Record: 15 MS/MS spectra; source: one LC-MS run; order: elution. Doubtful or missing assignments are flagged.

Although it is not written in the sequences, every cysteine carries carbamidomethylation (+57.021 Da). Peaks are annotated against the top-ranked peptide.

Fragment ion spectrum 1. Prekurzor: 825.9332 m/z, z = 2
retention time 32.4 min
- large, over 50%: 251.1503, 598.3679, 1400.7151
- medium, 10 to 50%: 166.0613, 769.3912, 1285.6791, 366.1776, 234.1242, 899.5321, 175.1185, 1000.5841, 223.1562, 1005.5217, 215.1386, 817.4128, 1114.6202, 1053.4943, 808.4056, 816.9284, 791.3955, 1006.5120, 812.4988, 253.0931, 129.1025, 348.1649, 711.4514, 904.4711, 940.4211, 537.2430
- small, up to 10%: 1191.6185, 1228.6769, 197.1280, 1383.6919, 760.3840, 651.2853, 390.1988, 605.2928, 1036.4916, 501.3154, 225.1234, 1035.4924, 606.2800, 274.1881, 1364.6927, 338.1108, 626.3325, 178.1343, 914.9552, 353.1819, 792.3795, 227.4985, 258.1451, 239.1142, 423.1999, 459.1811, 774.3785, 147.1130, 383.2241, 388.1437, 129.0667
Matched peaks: 175.1185 y1, 1285.6791 y13, 1400.7151 y14, 769.3912 y15^2, 251.1503 b2, 366.1776 b3, 1005.5217 b10, 1383.6919 y14-17, 760.3840 y15-18^2, 348.1649 b3-18, 223.1562 a2, 816.9284 precursor-18^2, 817.4128 precursor-17^2, 253.0931 HD internal
Leading candidate: IHDADGILLGEAAAER
How sure: 35%

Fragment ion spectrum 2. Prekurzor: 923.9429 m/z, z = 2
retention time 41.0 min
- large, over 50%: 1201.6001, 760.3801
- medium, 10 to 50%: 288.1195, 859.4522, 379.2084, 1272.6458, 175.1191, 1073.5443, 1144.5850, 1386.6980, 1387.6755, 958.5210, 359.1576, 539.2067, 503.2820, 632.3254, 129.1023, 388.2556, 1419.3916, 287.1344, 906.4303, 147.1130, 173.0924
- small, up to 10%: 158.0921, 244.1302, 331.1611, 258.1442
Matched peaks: no ion series assigned
Leading candidate: no peptide assigned
Part of the spectrum fits: ATDATNAGADVVGAEDLQK (2+), giving 147.1130 y1, 173.0924 b2, 288.1195 b3, 359.1576 b4, 388.2556 y3, 503.2820 y4, 632.3254 y5, 760.3801 y7, 859.4522 y8, 958.5210 y9, 1073.5443 y10, 1144.5850 y11, 1201.6001 y12, 1272.6458 y13

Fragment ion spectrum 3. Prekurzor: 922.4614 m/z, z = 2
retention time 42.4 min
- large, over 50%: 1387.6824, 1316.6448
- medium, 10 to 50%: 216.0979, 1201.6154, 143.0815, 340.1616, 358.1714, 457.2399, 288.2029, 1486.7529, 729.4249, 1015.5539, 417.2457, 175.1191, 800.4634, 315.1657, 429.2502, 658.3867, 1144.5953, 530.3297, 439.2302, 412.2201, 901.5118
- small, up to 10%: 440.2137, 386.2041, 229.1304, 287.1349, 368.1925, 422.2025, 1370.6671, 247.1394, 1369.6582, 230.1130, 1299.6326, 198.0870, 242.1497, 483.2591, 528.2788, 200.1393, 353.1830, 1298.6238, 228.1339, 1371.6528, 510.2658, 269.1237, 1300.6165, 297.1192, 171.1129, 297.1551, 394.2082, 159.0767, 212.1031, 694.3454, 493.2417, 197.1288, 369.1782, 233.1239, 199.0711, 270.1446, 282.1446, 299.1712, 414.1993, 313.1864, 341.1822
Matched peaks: no ion series assigned
Leading candidate: none found

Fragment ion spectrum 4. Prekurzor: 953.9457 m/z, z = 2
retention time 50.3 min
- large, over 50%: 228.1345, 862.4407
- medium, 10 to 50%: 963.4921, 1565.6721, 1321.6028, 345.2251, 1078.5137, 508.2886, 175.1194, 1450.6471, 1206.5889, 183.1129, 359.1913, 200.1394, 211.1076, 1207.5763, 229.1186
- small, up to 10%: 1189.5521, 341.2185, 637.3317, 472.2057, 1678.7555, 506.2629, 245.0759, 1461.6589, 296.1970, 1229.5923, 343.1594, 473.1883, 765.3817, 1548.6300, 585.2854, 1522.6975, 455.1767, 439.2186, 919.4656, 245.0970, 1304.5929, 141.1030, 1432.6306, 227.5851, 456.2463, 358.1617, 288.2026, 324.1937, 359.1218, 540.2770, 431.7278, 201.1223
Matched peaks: 175.1194 y1, 919.4656 y9, 229.1186 b2, 211.1076 b2-18, 324.1937 b3-18, 201.1223 a2
Leading candidate: EVLCLDEEAAFAGEPTR
How sure: 70%

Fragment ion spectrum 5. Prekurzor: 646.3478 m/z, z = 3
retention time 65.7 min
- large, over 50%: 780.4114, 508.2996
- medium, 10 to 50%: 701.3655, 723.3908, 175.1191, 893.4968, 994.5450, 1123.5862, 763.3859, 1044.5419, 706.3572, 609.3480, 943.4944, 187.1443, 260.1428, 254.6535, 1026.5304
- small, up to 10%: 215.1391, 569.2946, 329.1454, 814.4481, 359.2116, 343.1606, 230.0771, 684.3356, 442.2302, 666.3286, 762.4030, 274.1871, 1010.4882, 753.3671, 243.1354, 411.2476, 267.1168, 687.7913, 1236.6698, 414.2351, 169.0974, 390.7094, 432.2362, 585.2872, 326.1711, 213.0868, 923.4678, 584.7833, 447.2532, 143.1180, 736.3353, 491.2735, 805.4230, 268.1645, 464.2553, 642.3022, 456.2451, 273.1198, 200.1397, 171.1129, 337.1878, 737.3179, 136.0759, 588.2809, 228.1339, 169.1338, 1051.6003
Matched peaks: 175.1191 y1, 701.3655 y6, 814.4481 y7, 805.4230 y15^2, 923.4678 b9, 1123.5862 b11, 1236.6698 b12, 684.3356 y6-17
Leading candidate: DLVVAAPPCLSLTRDPGR
How sure: 15%
Alternative assignments: DPPPLWLPYLLGEDRR 10%
More than one sequence is compatible with the scan.

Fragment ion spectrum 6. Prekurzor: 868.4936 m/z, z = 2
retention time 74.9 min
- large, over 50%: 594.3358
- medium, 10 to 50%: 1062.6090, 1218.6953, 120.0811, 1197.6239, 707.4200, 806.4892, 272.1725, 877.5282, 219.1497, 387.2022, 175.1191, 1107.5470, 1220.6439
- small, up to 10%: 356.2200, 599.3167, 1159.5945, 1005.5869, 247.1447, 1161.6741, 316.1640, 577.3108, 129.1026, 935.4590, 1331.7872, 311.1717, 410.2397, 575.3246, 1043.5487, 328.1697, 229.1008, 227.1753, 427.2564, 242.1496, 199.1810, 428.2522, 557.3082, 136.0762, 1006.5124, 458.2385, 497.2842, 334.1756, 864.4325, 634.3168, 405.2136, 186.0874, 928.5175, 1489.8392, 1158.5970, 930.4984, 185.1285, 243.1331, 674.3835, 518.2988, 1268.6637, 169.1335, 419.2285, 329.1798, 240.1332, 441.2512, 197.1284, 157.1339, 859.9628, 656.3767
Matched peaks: no ion series assigned
Leading candidate: no reliable match
Part of the spectrum fits: LLELAPGDGQVVAGLER (2+), giving 175.1191 y1, 227.1753 b2, 356.2200 b3, 928.5175 y9, 1043.5487 y10, 1197.6239 y12, 1268.6637 y13

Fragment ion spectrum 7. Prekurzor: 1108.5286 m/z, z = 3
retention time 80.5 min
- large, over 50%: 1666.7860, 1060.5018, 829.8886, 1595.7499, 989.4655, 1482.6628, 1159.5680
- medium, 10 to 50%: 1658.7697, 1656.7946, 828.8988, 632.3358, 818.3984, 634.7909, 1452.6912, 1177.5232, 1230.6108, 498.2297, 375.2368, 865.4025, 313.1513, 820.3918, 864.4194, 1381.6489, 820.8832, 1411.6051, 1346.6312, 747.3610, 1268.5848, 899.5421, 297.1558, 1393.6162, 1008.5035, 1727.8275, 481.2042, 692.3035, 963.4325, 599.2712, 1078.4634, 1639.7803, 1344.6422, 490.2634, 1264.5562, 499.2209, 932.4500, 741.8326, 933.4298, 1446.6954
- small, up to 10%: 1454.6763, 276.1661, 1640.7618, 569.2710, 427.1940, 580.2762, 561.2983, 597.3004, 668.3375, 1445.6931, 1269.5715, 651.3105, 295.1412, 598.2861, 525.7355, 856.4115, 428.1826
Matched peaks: no ion series assigned
Leading candidate: no confident match

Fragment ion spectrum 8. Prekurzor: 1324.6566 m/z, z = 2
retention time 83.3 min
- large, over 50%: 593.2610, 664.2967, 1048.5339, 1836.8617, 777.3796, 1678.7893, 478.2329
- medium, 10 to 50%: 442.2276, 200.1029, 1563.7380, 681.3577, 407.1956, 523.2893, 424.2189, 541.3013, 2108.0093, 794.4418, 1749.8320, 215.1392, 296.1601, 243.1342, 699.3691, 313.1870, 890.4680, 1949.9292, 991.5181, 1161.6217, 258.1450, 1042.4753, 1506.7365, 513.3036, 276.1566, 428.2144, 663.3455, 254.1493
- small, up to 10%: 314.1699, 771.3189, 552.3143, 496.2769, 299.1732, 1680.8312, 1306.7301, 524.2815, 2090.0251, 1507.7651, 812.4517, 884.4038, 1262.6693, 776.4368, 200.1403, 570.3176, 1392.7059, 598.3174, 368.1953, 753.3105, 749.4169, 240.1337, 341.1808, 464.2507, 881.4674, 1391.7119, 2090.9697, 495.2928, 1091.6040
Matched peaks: no ion series assigned
Leading candidate: unknown

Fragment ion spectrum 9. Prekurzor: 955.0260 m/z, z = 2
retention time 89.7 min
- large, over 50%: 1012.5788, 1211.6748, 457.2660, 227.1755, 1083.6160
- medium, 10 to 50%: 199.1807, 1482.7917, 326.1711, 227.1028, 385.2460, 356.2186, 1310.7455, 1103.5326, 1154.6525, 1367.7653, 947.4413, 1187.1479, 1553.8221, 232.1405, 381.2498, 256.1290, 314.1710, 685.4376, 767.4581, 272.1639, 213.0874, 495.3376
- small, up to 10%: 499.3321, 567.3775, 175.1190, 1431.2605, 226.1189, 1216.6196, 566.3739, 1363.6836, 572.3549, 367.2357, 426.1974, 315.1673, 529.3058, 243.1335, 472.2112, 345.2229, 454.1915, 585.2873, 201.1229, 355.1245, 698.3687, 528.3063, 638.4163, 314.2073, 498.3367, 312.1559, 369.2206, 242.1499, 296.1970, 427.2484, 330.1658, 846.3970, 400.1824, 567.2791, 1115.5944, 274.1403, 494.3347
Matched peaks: no ion series assigned
Leading candidate: unknown

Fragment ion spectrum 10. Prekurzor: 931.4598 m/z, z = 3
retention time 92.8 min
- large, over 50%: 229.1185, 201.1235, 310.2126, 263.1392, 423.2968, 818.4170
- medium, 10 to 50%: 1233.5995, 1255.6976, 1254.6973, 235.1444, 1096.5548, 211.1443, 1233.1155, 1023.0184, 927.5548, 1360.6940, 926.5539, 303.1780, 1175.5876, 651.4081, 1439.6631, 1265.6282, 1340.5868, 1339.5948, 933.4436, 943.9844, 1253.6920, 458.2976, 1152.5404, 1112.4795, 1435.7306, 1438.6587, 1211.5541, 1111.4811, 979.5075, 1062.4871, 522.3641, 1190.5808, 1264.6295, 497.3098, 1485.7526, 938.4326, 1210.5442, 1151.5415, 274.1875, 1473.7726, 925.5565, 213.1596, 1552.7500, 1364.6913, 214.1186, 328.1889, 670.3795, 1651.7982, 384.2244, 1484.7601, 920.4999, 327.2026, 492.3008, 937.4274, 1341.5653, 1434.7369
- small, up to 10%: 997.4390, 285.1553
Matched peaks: no ion series assigned
Leading candidate: not identified

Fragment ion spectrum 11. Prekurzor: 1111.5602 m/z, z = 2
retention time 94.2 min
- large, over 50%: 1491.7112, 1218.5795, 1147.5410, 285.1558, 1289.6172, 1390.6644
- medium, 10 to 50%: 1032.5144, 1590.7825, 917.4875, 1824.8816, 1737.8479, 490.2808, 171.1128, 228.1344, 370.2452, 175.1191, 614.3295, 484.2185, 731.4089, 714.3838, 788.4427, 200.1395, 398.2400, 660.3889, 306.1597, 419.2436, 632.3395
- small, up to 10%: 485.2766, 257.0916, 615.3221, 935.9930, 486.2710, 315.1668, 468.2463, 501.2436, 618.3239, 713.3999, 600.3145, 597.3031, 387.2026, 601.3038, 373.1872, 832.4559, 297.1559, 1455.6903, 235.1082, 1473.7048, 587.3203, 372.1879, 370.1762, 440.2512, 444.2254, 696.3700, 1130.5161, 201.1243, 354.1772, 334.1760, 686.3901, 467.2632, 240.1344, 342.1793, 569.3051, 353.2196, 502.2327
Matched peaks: no ion series assigned
Leading candidate: no reliable match
Part of the spectrum fits: GLNISFVTTAANDEQGLALMR (2+), giving 171.1128 b2, 175.1191 y1, 285.1558 b3, 306.1597 y2, 398.2400 b4, 419.2436 y3, 490.2808 y4, 632.3395 b6, 660.3889 y6, 731.4089 b7, 788.4427 y7, 832.4559 b8, 917.4875 y8, 1032.5144 y9

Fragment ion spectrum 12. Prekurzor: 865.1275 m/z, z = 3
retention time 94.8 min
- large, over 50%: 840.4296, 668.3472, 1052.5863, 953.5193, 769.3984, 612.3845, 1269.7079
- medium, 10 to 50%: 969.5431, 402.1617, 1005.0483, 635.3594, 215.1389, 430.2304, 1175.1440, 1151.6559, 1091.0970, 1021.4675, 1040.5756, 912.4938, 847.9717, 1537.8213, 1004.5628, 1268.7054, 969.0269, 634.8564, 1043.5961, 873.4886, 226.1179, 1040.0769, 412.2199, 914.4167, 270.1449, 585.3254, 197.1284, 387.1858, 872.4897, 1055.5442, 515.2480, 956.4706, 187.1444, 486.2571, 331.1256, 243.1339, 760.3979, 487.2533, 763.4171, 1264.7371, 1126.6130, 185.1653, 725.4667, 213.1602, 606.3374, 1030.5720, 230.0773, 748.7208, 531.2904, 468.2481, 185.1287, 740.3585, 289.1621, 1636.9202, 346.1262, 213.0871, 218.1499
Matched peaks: no ion series assigned
Leading candidate: unknown

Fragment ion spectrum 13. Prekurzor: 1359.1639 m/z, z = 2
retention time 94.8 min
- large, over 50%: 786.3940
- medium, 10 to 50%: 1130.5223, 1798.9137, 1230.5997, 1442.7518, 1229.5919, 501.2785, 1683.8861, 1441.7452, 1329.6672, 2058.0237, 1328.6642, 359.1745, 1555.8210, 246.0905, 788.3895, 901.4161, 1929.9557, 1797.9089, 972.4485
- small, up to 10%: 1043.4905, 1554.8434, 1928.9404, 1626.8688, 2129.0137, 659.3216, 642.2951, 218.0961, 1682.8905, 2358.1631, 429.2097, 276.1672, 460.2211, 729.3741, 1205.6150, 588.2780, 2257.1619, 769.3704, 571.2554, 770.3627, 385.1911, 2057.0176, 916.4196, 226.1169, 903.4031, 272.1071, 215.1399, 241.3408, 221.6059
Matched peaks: no ion series assigned
Leading candidate: none found

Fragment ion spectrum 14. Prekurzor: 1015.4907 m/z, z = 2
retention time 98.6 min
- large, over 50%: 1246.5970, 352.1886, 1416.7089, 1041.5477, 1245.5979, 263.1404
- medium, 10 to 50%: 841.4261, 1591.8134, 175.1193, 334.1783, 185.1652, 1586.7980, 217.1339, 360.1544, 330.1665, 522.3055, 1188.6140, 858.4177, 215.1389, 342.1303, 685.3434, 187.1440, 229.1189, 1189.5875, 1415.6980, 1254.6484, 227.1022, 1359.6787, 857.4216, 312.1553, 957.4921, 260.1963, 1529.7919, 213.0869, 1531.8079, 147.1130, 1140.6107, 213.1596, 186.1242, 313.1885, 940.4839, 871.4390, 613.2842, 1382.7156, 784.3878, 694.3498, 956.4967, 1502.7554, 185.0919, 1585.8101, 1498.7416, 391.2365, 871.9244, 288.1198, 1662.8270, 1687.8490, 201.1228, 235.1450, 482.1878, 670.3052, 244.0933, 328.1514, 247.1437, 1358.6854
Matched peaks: no ion series assigned
Leading candidate: none found
Part of the spectrum fits: DPETGLGIGTMVYGDFSIR (2+), giving 175.1193 y1, 213.0869 b2, 342.1303 b3, 522.3055 y4, 613.2842 b6, 670.3052 b7, 694.3498 y6, 1245.5979 y11, 1358.6854 y12, 1415.6980 y13, 1585.8101 y15

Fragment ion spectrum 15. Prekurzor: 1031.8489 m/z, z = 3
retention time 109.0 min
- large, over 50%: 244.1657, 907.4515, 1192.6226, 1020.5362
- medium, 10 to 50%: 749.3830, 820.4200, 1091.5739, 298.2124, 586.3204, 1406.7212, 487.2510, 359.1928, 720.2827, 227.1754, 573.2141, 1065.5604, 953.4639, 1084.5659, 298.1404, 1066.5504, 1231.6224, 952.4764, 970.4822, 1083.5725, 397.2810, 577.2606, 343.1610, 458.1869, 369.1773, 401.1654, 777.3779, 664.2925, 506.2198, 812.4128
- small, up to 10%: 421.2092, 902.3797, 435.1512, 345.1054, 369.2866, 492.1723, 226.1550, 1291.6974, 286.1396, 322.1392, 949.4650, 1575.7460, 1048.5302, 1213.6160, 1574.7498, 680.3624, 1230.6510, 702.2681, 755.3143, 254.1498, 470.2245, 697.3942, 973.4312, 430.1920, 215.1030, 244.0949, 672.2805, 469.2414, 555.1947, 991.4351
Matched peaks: no ion series assigned
Leading candidate: not identified

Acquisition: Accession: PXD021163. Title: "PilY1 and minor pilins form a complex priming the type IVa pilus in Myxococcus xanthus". The origin of the sample is Myxococcus xanthus DK 1622. Recorded for this sample: strain: DK1622 derivative. The proteins were cleaved with trypsin. Data were collected on Q Exactive.